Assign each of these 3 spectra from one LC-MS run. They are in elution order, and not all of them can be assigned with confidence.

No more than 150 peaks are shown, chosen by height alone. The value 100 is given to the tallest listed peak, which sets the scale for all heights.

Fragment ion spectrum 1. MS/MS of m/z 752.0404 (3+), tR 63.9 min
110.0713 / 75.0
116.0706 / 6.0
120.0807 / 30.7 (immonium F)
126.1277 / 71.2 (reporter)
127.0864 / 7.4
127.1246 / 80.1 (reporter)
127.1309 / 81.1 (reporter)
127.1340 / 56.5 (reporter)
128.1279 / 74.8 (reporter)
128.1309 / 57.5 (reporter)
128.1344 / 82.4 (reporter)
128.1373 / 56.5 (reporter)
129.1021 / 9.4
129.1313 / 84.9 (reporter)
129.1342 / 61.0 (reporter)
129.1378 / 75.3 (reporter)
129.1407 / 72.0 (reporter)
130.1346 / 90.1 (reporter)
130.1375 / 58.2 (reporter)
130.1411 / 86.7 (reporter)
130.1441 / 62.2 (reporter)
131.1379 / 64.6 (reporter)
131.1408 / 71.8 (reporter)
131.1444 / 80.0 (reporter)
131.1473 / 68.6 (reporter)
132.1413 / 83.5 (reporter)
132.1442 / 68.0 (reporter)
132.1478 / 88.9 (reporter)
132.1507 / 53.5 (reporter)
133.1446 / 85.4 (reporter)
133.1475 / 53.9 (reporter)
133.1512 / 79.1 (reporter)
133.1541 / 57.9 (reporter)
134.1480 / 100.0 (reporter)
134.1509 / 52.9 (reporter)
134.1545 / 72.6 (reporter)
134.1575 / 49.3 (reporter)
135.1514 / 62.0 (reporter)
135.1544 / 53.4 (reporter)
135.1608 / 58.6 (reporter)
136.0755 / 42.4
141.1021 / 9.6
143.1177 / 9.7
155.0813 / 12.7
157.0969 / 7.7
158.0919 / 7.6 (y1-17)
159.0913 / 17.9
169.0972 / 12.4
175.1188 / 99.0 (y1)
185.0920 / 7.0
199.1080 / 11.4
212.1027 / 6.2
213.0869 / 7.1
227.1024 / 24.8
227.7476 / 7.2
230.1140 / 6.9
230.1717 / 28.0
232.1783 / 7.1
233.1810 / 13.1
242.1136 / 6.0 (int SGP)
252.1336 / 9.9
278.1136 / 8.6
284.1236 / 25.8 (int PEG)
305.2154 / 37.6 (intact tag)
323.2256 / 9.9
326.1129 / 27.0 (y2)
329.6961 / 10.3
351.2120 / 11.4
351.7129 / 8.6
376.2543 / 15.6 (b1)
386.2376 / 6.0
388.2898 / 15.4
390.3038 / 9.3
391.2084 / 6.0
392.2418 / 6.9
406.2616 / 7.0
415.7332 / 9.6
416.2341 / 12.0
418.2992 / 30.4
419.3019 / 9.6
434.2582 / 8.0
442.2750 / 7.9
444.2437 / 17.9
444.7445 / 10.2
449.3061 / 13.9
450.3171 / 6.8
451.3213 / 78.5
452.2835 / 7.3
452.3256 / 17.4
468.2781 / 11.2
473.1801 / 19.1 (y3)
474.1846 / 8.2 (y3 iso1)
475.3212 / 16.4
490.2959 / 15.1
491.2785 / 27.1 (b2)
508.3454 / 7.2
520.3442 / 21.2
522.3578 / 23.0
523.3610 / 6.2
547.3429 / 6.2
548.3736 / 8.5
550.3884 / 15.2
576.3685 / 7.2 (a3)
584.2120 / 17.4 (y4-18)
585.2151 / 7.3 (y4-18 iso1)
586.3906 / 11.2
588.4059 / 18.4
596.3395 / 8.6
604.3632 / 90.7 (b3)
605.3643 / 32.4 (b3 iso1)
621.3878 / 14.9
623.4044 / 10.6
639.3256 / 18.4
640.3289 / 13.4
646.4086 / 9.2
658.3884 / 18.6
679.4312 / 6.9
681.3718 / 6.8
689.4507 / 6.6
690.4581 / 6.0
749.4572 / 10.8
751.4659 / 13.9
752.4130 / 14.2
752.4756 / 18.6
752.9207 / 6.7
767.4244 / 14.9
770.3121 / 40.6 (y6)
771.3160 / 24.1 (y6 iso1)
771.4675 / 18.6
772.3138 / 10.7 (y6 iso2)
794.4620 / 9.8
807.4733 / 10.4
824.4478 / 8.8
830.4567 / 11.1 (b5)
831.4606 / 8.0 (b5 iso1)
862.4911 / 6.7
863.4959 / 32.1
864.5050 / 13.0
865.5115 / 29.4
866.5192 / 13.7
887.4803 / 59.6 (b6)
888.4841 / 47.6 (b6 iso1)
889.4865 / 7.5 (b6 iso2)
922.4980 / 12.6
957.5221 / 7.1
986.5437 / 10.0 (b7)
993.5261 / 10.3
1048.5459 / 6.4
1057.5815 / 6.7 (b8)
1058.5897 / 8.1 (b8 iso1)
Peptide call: [TMTpro]-ADLPEGVAVSGPSPAEFC[Trioxidation]R
Assignment confidence: highly likely
Molecular formula: C90[13C]7H153N23[15N]2O34S
Mass error: +3.8 ppm
Intensity explained: 72%
Order taken from the database: P4-E5, V9-S13, P14-E16

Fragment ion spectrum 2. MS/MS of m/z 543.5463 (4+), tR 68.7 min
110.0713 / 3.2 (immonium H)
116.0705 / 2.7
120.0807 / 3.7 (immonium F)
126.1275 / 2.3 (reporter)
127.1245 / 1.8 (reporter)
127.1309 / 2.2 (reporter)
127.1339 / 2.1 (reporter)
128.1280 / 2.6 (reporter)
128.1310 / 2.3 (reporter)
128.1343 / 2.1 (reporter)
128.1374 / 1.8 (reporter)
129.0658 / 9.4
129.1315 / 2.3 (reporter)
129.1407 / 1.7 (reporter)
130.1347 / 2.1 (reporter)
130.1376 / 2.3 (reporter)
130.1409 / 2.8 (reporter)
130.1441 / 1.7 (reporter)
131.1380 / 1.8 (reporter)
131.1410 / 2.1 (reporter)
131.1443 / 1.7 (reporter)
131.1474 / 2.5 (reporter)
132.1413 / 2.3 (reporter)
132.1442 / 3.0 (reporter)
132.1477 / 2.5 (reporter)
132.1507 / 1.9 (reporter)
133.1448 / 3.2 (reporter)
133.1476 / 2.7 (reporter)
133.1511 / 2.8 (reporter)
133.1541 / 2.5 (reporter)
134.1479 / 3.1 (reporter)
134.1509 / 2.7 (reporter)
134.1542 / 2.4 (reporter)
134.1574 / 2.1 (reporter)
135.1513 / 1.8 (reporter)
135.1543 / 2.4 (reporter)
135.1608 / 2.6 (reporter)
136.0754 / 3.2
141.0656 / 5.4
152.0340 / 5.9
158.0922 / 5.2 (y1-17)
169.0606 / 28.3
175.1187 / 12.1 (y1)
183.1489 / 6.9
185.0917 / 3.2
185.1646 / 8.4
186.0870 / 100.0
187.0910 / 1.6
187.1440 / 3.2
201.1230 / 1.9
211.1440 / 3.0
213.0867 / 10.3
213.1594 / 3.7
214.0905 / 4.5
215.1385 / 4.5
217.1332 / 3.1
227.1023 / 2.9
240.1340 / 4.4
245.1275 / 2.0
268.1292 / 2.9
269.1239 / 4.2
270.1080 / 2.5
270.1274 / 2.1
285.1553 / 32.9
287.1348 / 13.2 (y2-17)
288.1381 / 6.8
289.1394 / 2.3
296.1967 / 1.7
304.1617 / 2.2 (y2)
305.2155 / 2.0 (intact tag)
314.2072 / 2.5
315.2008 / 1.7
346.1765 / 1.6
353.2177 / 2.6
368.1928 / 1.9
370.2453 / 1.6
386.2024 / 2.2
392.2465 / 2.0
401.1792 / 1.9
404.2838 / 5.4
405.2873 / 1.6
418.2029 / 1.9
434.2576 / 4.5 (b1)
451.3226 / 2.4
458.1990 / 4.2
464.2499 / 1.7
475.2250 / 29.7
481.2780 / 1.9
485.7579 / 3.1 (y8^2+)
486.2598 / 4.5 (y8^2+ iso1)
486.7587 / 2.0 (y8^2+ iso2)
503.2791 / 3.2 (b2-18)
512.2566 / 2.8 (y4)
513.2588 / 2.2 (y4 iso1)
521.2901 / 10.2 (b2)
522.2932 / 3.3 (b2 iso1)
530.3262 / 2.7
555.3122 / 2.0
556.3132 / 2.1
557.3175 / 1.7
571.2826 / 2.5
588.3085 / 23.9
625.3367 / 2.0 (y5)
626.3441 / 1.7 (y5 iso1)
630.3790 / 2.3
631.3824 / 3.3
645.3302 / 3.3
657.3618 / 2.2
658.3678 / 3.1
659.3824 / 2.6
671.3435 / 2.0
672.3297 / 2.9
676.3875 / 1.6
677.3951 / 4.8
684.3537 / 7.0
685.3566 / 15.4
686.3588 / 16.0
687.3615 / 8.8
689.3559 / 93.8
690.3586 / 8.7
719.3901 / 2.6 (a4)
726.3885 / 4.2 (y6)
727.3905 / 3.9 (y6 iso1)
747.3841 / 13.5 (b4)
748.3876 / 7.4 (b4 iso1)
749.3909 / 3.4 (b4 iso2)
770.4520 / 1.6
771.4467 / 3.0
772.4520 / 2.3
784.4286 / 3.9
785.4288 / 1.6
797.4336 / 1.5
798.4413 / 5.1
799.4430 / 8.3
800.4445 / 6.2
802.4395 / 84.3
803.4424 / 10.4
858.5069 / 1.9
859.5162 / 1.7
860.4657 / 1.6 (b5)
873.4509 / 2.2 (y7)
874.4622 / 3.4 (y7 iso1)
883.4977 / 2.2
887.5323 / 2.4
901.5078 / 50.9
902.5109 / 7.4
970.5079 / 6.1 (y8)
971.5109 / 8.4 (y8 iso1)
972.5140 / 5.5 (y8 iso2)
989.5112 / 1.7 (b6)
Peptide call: [TMTpro]-ESPEIEPLPFTLAHER as its M+2 isotope
Assignment confidence: highly likely
Molecular formula: C92[13C]7H154N22[15N]2O30
Intensity explained: 23%
Order taken from the database: P3-E4, P7-L8, A13-H14

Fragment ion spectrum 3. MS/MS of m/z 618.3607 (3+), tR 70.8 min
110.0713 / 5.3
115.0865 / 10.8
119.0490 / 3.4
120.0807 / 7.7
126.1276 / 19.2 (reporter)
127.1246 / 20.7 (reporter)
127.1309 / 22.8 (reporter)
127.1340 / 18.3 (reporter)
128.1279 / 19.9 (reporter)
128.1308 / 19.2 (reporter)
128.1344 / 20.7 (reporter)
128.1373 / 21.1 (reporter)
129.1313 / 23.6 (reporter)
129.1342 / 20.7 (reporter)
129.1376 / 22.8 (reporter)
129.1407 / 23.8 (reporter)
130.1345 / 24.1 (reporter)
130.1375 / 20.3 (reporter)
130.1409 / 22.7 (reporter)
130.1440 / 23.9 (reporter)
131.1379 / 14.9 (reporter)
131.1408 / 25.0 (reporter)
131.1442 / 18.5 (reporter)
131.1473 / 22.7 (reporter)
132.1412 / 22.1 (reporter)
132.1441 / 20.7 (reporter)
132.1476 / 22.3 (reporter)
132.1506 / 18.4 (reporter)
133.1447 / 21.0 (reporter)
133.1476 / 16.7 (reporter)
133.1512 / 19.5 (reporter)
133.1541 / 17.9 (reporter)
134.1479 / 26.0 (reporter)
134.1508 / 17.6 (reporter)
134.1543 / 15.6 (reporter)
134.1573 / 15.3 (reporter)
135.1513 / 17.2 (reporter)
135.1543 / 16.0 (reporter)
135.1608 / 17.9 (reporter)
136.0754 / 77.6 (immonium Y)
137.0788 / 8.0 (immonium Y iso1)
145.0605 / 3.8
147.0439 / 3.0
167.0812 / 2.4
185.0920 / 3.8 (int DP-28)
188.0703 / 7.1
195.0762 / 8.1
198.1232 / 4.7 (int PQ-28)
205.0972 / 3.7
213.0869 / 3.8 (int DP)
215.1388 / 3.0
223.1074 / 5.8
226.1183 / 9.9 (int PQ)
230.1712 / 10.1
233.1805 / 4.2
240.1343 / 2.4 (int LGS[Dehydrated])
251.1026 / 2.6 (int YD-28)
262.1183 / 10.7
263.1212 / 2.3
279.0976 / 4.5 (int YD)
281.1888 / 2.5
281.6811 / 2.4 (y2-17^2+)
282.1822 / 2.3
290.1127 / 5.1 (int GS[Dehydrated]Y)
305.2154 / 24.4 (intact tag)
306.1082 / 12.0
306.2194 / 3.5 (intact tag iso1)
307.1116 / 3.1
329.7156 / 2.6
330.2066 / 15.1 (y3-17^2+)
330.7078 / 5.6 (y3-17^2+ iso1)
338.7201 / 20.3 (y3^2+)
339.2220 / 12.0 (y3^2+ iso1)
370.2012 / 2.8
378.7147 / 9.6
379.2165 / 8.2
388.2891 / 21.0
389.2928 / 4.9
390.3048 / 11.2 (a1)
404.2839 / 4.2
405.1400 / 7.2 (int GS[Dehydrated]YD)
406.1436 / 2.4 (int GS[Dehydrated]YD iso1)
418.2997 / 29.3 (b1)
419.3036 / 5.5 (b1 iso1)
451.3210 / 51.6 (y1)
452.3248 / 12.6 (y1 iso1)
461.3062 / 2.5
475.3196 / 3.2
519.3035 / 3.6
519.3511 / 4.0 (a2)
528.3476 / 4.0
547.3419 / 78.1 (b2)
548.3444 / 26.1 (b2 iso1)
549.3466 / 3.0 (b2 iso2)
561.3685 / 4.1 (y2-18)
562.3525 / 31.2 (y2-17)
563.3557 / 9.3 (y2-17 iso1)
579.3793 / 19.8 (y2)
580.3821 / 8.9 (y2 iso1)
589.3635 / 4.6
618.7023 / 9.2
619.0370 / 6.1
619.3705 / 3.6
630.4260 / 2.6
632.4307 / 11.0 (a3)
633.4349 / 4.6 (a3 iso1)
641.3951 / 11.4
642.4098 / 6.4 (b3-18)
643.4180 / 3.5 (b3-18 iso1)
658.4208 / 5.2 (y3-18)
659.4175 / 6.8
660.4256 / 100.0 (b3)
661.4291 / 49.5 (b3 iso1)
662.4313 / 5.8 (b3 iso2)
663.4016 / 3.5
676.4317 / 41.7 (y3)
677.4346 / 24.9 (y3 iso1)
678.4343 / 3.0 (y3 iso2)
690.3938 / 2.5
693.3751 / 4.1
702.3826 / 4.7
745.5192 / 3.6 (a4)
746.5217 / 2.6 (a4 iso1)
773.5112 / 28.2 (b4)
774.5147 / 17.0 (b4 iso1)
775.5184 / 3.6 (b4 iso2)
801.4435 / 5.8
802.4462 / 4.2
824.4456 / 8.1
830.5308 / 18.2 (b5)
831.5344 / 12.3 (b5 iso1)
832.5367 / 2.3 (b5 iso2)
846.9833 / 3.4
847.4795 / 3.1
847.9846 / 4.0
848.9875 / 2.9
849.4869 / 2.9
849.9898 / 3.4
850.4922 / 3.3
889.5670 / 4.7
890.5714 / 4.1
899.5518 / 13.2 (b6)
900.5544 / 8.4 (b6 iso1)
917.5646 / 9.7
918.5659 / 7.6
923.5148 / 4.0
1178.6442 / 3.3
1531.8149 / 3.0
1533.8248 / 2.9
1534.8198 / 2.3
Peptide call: [TMTpro]-IELLGS[Dehydrated]YDPQK[TMTpro]
Assignment confidence: about even
Alternative assignments: [TMTpro]-IELLGSYD[Dehydrated]PQK[TMTpro] (less likely)
The site of the modification is ambiguous.

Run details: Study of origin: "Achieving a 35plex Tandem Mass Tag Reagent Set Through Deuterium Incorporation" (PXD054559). Sampled organism(s): Homo sapiens. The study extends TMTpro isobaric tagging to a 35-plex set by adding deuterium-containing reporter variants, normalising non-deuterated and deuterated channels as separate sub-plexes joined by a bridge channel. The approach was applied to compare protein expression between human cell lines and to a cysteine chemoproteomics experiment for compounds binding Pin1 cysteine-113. Conditions of this sample: material: cells. The protease used was trypsin. Fragmentation method: HCD.